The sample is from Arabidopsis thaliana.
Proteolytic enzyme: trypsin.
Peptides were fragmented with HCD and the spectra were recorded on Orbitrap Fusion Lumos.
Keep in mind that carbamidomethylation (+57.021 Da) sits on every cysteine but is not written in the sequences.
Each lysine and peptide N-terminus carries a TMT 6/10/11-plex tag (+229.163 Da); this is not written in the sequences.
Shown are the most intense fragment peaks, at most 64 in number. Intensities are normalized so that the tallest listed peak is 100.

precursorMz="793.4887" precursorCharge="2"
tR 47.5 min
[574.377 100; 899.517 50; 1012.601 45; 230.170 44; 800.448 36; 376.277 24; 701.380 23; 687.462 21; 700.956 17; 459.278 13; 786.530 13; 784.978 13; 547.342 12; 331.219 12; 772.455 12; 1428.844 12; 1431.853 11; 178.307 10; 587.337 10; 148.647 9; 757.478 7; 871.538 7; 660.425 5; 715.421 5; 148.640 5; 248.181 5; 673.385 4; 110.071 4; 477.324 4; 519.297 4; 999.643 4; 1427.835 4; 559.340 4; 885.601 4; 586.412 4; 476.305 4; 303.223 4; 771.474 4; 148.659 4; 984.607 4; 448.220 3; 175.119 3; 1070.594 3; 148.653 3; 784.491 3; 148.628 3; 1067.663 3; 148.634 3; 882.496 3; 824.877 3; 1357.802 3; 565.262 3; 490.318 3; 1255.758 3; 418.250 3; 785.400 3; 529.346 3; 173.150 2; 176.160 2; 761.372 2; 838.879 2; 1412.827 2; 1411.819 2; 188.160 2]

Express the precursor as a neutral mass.
1584.963 Da, from (m/z − 1.00728) × 2.

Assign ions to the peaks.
{"cleaved tag": 230.170, "a1+": 303.223, "b1+": 331.219, "y1+": 376.277, "b2+": 459.278, "y2+": 477.324, "a3+": 559.340, "y3+": 574.377, "b3+": 587.337, "a4+": 673.385, "y4+": 687.462, "b4+": 701.380, "a5+": 772.455, "p-H2O++": 784.491, "p-NH3++": 784.978, "y5+": 786.530, "b5+": 800.448, "b6-NH3+": 882.496, "y6+": 885.601, "b6+": 899.517, "a7+": 984.607, "y7+": 999.643, "b7+": 1012.601, "y9+": 1255.758}

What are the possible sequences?
TQQNVVIPTK (confidence 0.99)

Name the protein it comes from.
Riboflavin synthase (AT9943_LOCUS7240, A0A7G2E9R5), residues 635 to 644; number of other genes with the same peptide: 5.

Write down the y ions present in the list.
y1, y2, y3, y4, y5, y6, y7 and y9.